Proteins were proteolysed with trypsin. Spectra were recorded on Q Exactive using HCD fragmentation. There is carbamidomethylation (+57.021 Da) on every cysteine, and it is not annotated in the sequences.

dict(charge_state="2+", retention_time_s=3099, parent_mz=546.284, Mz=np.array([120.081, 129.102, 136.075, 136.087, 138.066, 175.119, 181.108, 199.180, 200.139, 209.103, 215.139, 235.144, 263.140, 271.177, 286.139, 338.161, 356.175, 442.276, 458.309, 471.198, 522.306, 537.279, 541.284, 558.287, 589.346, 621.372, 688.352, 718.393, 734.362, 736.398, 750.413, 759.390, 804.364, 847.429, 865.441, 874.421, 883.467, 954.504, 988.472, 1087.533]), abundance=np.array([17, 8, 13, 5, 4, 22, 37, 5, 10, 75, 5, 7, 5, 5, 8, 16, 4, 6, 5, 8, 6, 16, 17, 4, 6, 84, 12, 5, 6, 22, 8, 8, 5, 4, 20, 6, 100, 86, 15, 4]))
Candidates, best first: {"HAFDYGLIR": 0.99}
Theoretical neutral mass: 1090.5560 Da | Share of listed intensity explained: 75% | Cleavages seen: 7 of 8 | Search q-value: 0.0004
Annotated peaks: 120.081 [immonium F], 136.075 [immonium Y], 175.119 [y1], 181.108 [a2], 209.103 [b2], 271.177 [y2-NH3], 338.161 [b3-H2O], 356.175 [b3], 458.309 [y4], 471.198 [b4], 537.279 [p-H2O^2], 621.372 [y5], 718.393 [y6-H2O], 736.398 [y6], 804.364 [b7], 883.467 [y7], 954.504 [y8]